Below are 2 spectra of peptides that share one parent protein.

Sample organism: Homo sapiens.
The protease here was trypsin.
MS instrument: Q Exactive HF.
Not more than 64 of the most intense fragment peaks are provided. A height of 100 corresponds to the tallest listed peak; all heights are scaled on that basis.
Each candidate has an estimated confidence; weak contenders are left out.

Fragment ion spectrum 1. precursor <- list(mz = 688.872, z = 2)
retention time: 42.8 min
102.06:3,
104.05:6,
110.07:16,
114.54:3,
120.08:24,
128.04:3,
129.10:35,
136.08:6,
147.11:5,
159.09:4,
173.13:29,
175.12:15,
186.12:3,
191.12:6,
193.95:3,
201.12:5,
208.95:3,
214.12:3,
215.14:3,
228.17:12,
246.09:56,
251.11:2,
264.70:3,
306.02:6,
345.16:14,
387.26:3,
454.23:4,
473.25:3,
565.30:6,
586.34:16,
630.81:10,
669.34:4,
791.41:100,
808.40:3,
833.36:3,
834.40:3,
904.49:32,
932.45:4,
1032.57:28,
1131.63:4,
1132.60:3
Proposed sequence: MNVKIPENIYR, 0.99
Explained peaks: immonium E 102.06, immonium M 104.05, immonium Y 136.08, y1 175.12, internal-NV-CO 186.12, internal-NV 214.12, internal-VK 228.17, b2 246.09, b3 345.16, internal-IPEN 454.23, b4 473.25, y4 565.30, b5 586.34, y6 791.41, y7 904.49, y8 1032.57

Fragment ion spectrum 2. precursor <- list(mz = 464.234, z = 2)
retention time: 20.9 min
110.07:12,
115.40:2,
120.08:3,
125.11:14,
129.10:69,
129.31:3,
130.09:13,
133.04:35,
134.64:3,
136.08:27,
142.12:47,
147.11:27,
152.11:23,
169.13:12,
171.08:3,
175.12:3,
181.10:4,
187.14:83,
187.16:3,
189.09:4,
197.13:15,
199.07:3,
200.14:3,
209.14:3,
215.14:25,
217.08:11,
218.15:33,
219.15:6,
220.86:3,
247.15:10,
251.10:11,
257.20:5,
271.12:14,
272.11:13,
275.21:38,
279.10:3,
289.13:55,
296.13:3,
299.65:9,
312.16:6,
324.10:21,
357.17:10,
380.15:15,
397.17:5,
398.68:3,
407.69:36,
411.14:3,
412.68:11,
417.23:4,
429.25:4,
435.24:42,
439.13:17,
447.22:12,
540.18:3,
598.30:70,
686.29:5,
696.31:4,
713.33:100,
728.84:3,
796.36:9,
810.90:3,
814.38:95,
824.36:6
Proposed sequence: LTDYC(cam)KK, 0.99
Explained peaks: y1-H2O 129.10, y1-NH3 130.09, immonium C(cam) 133.04, immonium Y 136.08, y1 147.11, a2 187.14, internal-TD-CO 189.09, b2-H2O 197.13, internal-TD-H2O 199.07, b2 215.14, internal-TD 217.08, internal-DY-CO 251.10, y2-H2O 257.20, y2 275.21, internal-DY 279.10, internal-C(cam)K 289.13, y4(2+) 299.65, b3-H2O 312.16, internal-YC(cam) 324.10, y5(2+) 357.17, internal-TDY 380.15, y6-H2O(2+) 398.68, y6(2+) 407.69, y3-H2O 417.23, y3 435.24, internal-DYC(cam) 439.13, internal-TDYC(cam) 540.18, y4 598.30, y5-NH3 696.31, y5 713.33, y6-H2O 796.36, y6 814.38

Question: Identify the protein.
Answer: Leucine-rich PPR motif-containing protein, mitochondrial (LRPPRC, P42704).

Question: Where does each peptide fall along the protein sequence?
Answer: LTDYCKK (390-396), MNVKIPENIYR (614-624).

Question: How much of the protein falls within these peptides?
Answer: Coverage = 18/1394 residues = 1%.